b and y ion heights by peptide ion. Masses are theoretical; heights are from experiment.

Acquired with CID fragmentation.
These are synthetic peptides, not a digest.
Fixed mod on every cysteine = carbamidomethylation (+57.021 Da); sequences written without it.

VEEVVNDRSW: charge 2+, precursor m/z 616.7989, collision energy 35
[
  m/z 1133.522: 2 "y9"
  m/z 1028.501: 25 "b9"
  m/z 1004.480: 51 "y8"
  m/z 941.469: 19 "b8"
  m/z 875.437: 38 "y7"
  m/z 785.368: 5 "b7"
  m/z 776.369: 89 "y6"
  m/z 677.300: 100 "y5"
  m/z 670.341: 7 "b6"
  m/z 567.265: 7 "y9^2+"
  m/z 563.257: 21 "y4"
  m/z 556.298: 38 "b5"
  m/z 514.754: 9 "b9^2+"
  m/z 502.743: 15 "y8^2+"
  m/z 471.238: 2 "b8^2+"
  m/z 457.229: 46 "b4"
  m/z 448.230: 15 "y3"
  m/z 438.222: 1 "y7^2+"
  m/z 388.688: 5 "y6^2+"
  m/z 358.161: 37 "b3"
  m/z 339.154: 1 "y5^2+"
  m/z 292.129: 15 "y2"
  m/z 229.118: 30 "b2"
  m/z 205.097: 8 "y1"
]

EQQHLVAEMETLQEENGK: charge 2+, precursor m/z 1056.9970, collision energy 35
[
  m/z 1966.881: 1 "b17"
  m/z 1909.860: 2 "b16"
  m/z 1855.885: 1 "y16"
  m/z 1795.817: 7 "b15"
  m/z 1727.827: 9 "y15"
  m/z 1666.774: 7 "b14"
  m/z 1590.768: 22 "y14"
  m/z 1537.732: 10 "b13"
  m/z 1477.684: 63 "y13"
  m/z 1409.673: 12 "b12"
  m/z 1378.615: 100 "y12"
  m/z 1307.578: 34 "y11"
  m/z 1296.589: 6 "b11"
  m/z 1195.541: 13 "b10"
  m/z 1178.536: 42 "y10"
  m/z 1066.499: 6 "b9"
  m/z 1047.495: 1 "y9"
  m/z 992.476: 2 "y17^2+"
  m/z 983.944: 8 "b17^2+"
  m/z 955.433: 1 "b16^2+"
  m/z 935.458: 18 "b8"
  m/z 918.453: 31 "y8"
  m/z 833.891: 1 "b14^2+"
  m/z 817.405: 13 "y7"
  m/z 806.416: 15 "b7"
  m/z 739.346: 1 "y13^2+"
  m/z 735.378: 32 "b6"
  m/z 705.340: 5 "b12^2+"
  m/z 704.321: 16 "y6"
  m/z 689.811: 3 "y12^2+"
  m/z 654.293: 1 "y11^2+"
  m/z 636.310: 24 "b5"
  m/z 598.274: 1 "b10^2+"
  m/z 589.772: 1 "y10^2+"
  m/z 576.262: 13 "y5"
  m/z 524.251: 1 "y9^2+"
  m/z 523.226: 8 "b4"
  m/z 447.220: 5 "y4"
  m/z 386.167: 1 "b3"
  m/z 318.177: 3 "y3"
]

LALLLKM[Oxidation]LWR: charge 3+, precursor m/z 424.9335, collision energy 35
[
  m/z 912.595: 1 "b8"
  m/z 862.497: 1 "y6"
  m/z 799.511: 1 "b7"
  m/z 749.413: 1 "y5"
  m/z 652.476: 1 "b6"
  m/z 621.318: 2 "y4"
  m/z 580.355: 21 "y9^2+"
  m/z 549.841: 1 "b9^2+"
  m/z 544.836: 100 "y8^2+"
  m/z 524.381: 1 "b5"
  m/z 488.294: 20 "y7^2+"
  m/z 474.282: 2 "y3"
  m/z 456.801: 1 "b8^2+"
  m/z 431.752: 6 "y6^2+"
  m/z 411.297: 2 "b4"
  m/z 400.259: 2 "b7^2+"
  m/z 375.210: 4 "y5^2+"
  m/z 361.198: 2 "y2"
  m/z 326.741: 1 "b6^2+"
  m/z 311.163: 2 "y4^2+"
  m/z 298.213: 4 "b3"
  m/z 237.645: 1 "y3^2+"
  m/z 185.128: 11 "b2"
  m/z 181.103: 1 "y2^2+"
  m/z 175.119: 1 "y1"
]

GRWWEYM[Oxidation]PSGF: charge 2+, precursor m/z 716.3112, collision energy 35
[
  m/z 1266.536: 2 "b10"
  m/z 1218.492: 2 "y9"
  m/z 1209.515: 4 "b9"
  m/z 1122.483: 1 "b8"
  m/z 1032.413: 2 "y8"
  m/z 1025.430: 100 "b7"
  m/z 878.394: 21 "b6"
  m/z 846.334: 4 "y7"
  m/z 687.800: 3 "y10^2+"
  m/z 633.772: 37 "b10^2+"
  m/z 605.261: 13 "b9^2+"
  m/z 586.288: 14 "b4"
  m/z 561.745: 2 "b8^2+"
  m/z 554.228: 15 "y5"
  m/z 513.219: 3 "b7^2+"
  m/z 407.193: 77 "y4"
  m/z 400.209: 2 "b3"
  m/z 358.169: 1 "b5^2+"
  m/z 310.140: 3 "y3"
  m/z 223.108: 2 "y2"
  m/z 214.130: 1 "b2"
]